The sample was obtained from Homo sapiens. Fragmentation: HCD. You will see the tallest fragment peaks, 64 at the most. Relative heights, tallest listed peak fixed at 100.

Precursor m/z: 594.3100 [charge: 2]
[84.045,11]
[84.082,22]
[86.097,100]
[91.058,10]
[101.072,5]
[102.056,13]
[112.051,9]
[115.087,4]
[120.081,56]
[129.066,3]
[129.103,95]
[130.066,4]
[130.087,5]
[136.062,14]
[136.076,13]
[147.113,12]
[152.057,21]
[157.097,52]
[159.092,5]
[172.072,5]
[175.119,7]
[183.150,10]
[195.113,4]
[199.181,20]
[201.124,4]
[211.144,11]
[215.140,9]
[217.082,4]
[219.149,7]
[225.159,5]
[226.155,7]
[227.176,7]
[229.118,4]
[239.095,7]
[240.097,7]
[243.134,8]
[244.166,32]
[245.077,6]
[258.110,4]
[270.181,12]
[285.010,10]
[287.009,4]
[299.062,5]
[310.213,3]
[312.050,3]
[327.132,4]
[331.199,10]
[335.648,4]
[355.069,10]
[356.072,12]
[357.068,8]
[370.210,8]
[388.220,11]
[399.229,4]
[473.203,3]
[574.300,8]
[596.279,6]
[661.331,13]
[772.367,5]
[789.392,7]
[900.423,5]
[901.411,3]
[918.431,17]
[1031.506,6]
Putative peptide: (+43.01)-IIEQSWGSPK
P(correct): 90%
Mods: carbamylation on the N-terminus; Calculated monoisotopic mass: 1186.5982 Da; Intensity explained: 61%; From protein: 60 kDa heat shock protein, mitochondrial (HSPD1, P10809); Position in protein: 63-72; Species: Homo sapiens; Observed mass: 1186.605 Da
Peak identities:
[84.045,11] "immonium E-H2O"
[84.082,22] "immonium K-NH3"
[86.097,100] "immonium L/I"
[91.058,10] "unassigned"
[101.072,5] "immonium Q"
[102.056,13] "immonium E"
[112.051,9] "unassigned"
[115.087,4] "unassigned"
[120.081,56] "unassigned"
[129.066,3] "unassigned"
[129.103,95] "a(1)"
[130.066,4] "unassigned"
[130.087,5] "y(1)-NH3"
[136.062,14] "unassigned"
[136.076,13] "unassigned"
[147.113,12] "y(1)"
[152.057,21] "unassigned"
[157.097,52] "b(1)"
[159.092,5] "immonium W"
[172.072,5] "unassigned"
[175.119,7] "unassigned"
[183.150,10] "unassigned"
[195.113,4] "unassigned"
[199.181,20] "unassigned"
[201.124,4] "unassigned"
[211.144,11] "unassigned"
[215.140,9] "internal IE-CO"
[217.082,4] "unassigned"
[219.149,7] "unassigned"
[225.159,5] "unassigned"
[226.155,7] "y(2)-H2O"
[227.176,7] "unassigned"
[229.118,4] "unassigned"
[239.095,7] "unassigned"
[240.097,7] "internal EQ-H2O"
[243.134,8] "internal IE"
[244.166,32] "y(2)"
[245.077,6] "unassigned"
[258.110,4] "internal EQ"
[270.181,12] "b(2)"
[285.010,10] "unassigned"
[287.009,4] "unassigned"
[299.062,5] "unassigned"
[310.213,3] "unassigned"
[312.050,3] "unassigned"
[327.132,4] "unassigned"
[331.199,10] "y(3)"
[335.648,4] "unassigned"
[355.069,10] "unassigned"
[356.072,12] "unassigned"
[357.068,8] "unassigned"
[370.210,8] "y(4)-H2O"
[388.220,11] "y(4)"
[399.229,4] "unassigned"
[473.203,3] "unassigned"
[574.300,8] "y(5)"
[596.279,6] "unassigned"
[661.331,13] "y(6)"
[772.367,5] "y(7)-NH3"
[789.392,7] "y(7)"
[900.423,5] "y(8)-H2O"
[901.411,3] "y(8)-NH3"
[918.431,17] "y(8)"
[1031.506,6] "unassigned"